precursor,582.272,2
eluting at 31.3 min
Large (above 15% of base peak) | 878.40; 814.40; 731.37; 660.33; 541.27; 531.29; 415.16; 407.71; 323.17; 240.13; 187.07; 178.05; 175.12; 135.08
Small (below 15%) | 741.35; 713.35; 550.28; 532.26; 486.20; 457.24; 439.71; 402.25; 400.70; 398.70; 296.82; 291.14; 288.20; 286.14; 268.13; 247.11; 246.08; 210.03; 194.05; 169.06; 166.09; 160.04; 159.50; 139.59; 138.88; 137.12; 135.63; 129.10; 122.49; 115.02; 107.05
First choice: EGVM[+15.9949]AEENLR
Reliability: 99%
Other contenders: none close
Formula: C46H78N14O19S
Share of listed intensity explained: 58%
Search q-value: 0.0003
Order taken from the database: E1-G2
Peak identities:
b2-H2O: 169.06
y1: 175.12
b2: 187.07
internal VM[+15.9949]: 247.11
b3-H2O: 268.13
b3: 286.14
y2: 288.20
y3: 402.25
y7-CH4SO²⁺: 407.71
b4-H2O: 415.16
y7²⁺: 439.71
b5-H2O: 486.20
y4: 531.29
precursor-CH4SO²⁺: 550.28
y5: 660.33
y6: 731.37
y7-CH4SO: 814.40
y7: 878.40

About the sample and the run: Enzyme used for proteolysis: trypsin. Instrument: Q Exactive; fragmentation: HCD.